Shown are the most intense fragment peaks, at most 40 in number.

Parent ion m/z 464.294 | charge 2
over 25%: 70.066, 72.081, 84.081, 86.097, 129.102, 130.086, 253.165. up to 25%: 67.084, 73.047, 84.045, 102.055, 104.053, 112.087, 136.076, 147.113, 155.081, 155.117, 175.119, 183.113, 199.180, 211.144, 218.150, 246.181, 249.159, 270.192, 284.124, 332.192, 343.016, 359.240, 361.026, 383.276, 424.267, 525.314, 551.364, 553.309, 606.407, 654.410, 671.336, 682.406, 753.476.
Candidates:
1) IIRPAMVK	0.90
2) IRIPAMVK	0.05
Calculated monoisotopic mass: 926.5735 Da | Share of listed intensity explained: 71% | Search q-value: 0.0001 | Protein: Protein GrpE (grpE, A0A0B6ANH4) | Species: Priestia megaterium | Precursor neutral mass: 926.573 Da | Order not shown by the fragments: I1-R3, P4-A5
Peaks accounted for for the leading candidate:
70.07 immonium P
72.08 immonium V
84.08 immonium K-NH3
86.10 immonium L/I
104.05 immonium M
112.09 immonium R-NH3
129.10 y1-H2O
130.09 y1-NH3
147.11 y1
199.18 a2
246.18 y2
270.19 internal IR
383.28 b3
551.36 b5
654.41 a6
682.41 b6

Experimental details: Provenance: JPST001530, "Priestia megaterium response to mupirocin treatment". Species of origin: Priestia megaterium NBRC 15308 = ATCC 14581. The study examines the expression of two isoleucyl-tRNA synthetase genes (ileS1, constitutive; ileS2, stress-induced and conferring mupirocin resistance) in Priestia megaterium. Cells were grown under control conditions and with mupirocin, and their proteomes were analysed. The sample: strain: NBRC 15308 (ATCC 14581). Digestion: trypsin. Acquisition instrument: Q Exactive.